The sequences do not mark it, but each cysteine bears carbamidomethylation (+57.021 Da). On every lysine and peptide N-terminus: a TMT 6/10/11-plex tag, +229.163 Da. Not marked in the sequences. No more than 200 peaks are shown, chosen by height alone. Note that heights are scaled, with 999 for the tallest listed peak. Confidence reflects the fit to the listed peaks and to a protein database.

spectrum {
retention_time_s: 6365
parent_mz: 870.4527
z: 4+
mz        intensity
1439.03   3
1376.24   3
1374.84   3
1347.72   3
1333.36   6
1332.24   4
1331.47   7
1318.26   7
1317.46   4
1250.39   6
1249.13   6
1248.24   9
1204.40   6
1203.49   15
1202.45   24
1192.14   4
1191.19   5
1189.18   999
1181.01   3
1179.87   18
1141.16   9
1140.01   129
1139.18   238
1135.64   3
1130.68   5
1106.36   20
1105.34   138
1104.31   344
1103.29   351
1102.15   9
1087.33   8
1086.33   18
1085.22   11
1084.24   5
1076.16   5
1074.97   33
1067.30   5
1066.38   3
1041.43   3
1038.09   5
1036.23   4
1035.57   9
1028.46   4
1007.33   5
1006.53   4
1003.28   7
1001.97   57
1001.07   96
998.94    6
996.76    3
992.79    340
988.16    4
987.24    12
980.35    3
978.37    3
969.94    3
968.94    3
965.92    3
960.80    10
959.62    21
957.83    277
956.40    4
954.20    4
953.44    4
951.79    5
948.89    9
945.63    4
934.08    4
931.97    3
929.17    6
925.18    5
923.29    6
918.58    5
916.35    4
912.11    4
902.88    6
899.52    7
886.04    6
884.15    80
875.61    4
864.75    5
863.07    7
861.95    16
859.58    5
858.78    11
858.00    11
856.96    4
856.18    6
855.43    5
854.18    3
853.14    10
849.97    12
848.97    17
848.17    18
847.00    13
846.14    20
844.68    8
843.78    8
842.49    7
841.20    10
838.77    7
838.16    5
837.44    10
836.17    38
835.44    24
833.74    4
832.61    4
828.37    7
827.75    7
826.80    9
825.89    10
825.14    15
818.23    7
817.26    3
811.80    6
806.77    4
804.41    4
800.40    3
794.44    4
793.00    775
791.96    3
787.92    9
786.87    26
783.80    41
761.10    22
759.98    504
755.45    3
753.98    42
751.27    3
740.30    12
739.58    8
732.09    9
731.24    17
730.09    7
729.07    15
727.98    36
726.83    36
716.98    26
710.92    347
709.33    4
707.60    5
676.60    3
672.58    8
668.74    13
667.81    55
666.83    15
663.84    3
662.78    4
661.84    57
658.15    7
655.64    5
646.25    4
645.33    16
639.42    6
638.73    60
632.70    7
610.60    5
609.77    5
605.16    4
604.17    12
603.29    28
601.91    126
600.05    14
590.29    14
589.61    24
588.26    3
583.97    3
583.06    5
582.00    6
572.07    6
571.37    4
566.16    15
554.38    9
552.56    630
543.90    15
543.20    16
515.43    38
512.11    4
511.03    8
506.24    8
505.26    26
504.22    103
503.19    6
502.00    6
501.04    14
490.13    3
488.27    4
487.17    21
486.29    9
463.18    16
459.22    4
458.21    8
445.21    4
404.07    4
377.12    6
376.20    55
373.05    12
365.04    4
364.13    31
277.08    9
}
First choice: KNTLNPYYNEAFSFEVPCDQVQK
Probability: 99%
Mods: only the fixed ones
Elemental formula: C149[13C]12H243N34[15N]3O46S
Monoisotopic mass: 3477.7847 Da
Precursor error: -0.9 ppm
Explained intensity: 28%
Protein match: Synaptotagmin-5 (Syt5, Q9R0N5)
Marked peaks: 376.20 [y1], 377.12 [y1 iso1], 487.17 [y2-NH3], 488.27 [y2-NH3 iso1], 504.22 [y2], 505.26 [y2 iso1], 515.43 [b5 2+], 552.56 [y7 2+], 601.91 [y8 2+], 603.29 [y3], 604.17 [y3 iso1], 726.83 [b8 2+], 957.83 [b12 2+], 1001.07 [b13 2+], 1103.29 [y7], 1139.18 [b15 2+], 1202.45 [y8], 1203.49 [y8 iso1]

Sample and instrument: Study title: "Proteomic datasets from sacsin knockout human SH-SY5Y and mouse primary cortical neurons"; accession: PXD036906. Species: Mus musculus. The sample was digested using trypsin. The spectra were recorded with CID fragmentation. Fragments were measured at unit resolution, so match them within 0.5 m/z.